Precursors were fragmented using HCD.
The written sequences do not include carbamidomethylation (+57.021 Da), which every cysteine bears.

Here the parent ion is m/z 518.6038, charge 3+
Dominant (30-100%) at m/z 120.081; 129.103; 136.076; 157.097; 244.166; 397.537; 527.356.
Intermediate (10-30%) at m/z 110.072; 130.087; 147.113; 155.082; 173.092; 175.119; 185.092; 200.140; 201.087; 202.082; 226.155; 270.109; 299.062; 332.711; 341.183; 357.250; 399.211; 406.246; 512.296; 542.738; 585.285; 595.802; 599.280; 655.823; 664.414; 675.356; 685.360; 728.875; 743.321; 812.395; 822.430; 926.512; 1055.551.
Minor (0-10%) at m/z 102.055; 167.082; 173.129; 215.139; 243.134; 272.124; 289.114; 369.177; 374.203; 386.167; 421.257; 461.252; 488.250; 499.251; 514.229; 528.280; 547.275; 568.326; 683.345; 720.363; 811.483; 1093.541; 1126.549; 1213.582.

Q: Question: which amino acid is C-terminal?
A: Lysine, written K.

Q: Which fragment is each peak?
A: 147.113 -> y1 +K, 244.166 -> y2 +P, 357.250 -> y3 +L, 527.356 -> y5 +GL, 664.414 -> y6 +H, 332.711 -> y6 2+, 811.483 -> y7 +F, 406.246 -> y7 2+, 926.512 -> y8 +D, 1055.551 -> y9 +E, 528.280 -> y9 2+, 685.360 -> y12 2+ +SNI, 728.875 -> y13 2+ +S, 185.092 -> b2 +PS, 272.124 -> b3 +S, 386.167 -> b4 +N, 499.251 -> b5 +I, 743.321 -> b7 +ED, 514.229 -> b9 2+ +FH, 542.738 -> b10 2+ +G, 599.280 -> b11 2+ +L, 655.823 -> b12 2+ +L, 129.103 -> y1-H2O, 130.087 -> y1-NH3, 226.155 -> y2-H2O, 720.363 -> y13-NH3 2+, 167.082 -> b2-H2O, 157.097 -> a2, 202.082 -> internal SN, 215.139 -> internal IE-CO, 243.134 -> internal IE, 289.114 -> internal SSN, 421.257 -> internal HGLL, 102.055 -> Imm-E, 110.072 -> Imm-H, 120.081 -> Imm-F

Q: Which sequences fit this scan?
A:
- PSSNIEDFHGLLPK 0.99

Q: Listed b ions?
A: b2, b3, b4, b5, b7, b9, b10, b11 and b12.

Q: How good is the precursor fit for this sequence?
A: The theoretical value, m/z 518.6035, yields a relative error of +0.7 ppm.

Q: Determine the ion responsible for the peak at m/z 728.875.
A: The signal at m/z 728.875 is annotated y13 2+: the last 13 residues (SSNIEDFHGLLPK), charge 2+.

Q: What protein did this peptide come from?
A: Matrin-3 (MATR3, P43243), residues 274 to 287.